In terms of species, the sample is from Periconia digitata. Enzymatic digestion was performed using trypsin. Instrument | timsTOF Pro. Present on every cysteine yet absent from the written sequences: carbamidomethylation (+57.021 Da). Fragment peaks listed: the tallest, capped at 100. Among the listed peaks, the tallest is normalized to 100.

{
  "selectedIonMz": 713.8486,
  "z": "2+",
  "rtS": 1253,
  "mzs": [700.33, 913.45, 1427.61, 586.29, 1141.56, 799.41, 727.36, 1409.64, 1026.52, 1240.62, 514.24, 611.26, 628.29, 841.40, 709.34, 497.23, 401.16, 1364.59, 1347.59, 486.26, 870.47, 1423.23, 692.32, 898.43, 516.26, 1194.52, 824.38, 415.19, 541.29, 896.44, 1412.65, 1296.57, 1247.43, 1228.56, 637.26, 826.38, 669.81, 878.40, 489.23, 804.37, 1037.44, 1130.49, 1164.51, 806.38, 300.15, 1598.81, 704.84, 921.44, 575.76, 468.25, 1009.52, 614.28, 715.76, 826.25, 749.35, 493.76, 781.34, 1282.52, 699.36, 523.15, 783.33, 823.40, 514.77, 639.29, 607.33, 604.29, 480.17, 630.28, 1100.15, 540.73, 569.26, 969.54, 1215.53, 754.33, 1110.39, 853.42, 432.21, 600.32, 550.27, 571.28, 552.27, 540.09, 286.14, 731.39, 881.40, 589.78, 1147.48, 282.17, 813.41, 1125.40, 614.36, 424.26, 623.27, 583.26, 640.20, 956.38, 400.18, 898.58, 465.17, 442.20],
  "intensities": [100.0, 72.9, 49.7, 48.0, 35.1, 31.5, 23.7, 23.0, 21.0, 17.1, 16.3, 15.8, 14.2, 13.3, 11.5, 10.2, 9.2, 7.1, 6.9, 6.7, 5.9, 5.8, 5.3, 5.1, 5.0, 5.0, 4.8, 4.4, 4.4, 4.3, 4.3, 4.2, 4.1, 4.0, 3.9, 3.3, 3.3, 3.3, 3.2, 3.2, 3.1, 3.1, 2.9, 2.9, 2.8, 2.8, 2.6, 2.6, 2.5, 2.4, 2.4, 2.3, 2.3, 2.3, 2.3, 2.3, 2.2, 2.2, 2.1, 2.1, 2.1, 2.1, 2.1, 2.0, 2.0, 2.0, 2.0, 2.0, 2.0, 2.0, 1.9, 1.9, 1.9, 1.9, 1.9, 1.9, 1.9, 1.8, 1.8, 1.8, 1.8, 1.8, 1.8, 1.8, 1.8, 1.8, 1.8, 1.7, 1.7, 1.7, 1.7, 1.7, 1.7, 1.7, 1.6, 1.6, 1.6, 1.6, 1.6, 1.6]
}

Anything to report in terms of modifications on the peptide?
The answer is no.

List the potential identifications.
1. ADVDLNVNPNEAR (prob. 99%)

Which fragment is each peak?
y6 700.33, y8 913.45, y5 586.29, y10 1141.56, y7 799.41, b7 727.36, y9 1026.52, y11 1240.62, b5 514.24, b6-NH3 611.26, b6 628.29, b8 841.40, b7-H2O 709.34, b4 401.16, b8-NH3 824.38, y12-NH3++ 669.81, y4 489.23, b11-NH3 1164.51, p-H2O++ 704.84, b9-NH3 921.44, a7 699.36, b8-H2O 823.40, y5-NH3 569.26, y10++ 571.28, b3 286.14, a8 813.41

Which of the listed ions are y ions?
y4, y5, y6, y7, y8, y9, y10 and y11.

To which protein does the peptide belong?
isopentenyl-diphosphate Delta-isomerase (PDIGIT_LOCUS15338, A0A9W4UTW9), residues 950 to 962.

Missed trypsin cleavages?
There are none.